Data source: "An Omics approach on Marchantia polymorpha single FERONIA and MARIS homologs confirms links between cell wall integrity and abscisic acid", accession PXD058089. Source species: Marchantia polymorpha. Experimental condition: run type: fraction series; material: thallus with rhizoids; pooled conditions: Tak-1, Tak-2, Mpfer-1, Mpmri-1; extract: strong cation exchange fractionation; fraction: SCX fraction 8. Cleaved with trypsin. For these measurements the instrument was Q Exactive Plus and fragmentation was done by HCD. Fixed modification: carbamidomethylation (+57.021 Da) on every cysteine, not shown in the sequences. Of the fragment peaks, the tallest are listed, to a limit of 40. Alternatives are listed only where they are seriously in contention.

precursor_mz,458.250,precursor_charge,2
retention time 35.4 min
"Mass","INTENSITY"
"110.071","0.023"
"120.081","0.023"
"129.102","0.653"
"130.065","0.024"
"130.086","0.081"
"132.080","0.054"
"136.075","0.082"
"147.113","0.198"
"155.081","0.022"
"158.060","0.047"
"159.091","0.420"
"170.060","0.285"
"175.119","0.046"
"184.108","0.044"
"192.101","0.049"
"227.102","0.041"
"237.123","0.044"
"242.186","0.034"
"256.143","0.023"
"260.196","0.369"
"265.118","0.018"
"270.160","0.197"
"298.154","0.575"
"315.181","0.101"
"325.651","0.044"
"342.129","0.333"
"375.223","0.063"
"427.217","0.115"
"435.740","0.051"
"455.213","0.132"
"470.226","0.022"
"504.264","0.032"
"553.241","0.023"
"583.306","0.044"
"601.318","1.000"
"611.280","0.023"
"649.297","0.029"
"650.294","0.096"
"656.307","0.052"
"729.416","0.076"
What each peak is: {"y1 +K": 147.113, "y2 +I": 260.196, "y3 +D": 375.223, "y4 +E": 504.264, "y5 +P": 601.318, "y6 +K": 729.416, "b2 +WK": 315.181, "b5 +PED": 656.307, "y1-H2O": 129.102, "y1-NH3": 130.086, "y2-H2O": 242.186, "y5-H2O": 583.306, "b2-NH3": 298.154, "internal PE": 227.102, "internal PED": 342.129, "internal PEDI": 455.213, "internal KPED": 470.226, "immonium W": 159.091}
Leading candidate: WKPEDIK
Conf.: 99%
Share of listed intensity explained: 76%
Observed mass: 914.485 Da
Residues whose order the peaks leave open: none